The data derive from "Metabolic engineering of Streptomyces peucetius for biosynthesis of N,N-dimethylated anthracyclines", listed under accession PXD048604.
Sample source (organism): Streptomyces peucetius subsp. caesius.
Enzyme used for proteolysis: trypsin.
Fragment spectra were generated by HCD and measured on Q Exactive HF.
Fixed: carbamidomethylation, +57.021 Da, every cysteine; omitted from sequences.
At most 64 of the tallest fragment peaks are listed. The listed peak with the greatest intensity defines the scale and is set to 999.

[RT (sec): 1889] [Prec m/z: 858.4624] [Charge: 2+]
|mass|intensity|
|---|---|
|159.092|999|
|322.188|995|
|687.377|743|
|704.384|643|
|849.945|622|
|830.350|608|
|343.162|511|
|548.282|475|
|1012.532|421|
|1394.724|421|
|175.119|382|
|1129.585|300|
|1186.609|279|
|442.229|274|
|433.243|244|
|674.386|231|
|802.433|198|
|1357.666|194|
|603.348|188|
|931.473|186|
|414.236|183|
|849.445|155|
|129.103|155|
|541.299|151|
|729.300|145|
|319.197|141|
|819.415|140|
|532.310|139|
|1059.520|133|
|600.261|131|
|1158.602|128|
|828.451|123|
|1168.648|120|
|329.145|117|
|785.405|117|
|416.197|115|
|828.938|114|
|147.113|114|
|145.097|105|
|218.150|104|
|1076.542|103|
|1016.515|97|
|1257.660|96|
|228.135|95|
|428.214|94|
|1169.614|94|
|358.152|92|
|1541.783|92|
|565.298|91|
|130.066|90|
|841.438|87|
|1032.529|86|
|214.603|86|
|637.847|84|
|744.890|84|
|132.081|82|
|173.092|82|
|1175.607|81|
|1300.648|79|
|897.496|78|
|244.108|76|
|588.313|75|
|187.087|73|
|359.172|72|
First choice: LNDVVVKEDRPEFR
Posterior probability: 0.99
Formula: C75H122N22O24; Intensity explained: 55%; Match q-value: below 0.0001; From protein: Large ribosomal subunit protein uL30 (rpmD, A0ABY6IDS8)
Annotation:
- y(1), 175.119
- b(2), 228.135
- y(2), 322.188
- int. NDV, 329.145
- b(3), 343.162
- a(4), 414.236
- int. NDVV, 428.214
- b(4), 442.229
- b(5), 541.299
- y(4), 548.282
- y(9)^2+, 588.313
- y(10)^2+, 637.847
- y(11)^2+, 687.377
- y(5), 704.384
- y(12)^2+, 744.890
- y(6), 819.415
- prec-18^2+, 849.445
- prec-17^2+, 849.945
- b(8), 897.496
- b(9), 1012.532
- y(8)-17, 1059.520
- y(8), 1076.542
- y(9)-17, 1158.602
- b(10), 1168.648
- y(9), 1175.607
- y(10)-17, 1257.660
- b(12), 1394.724
- b(13), 1541.783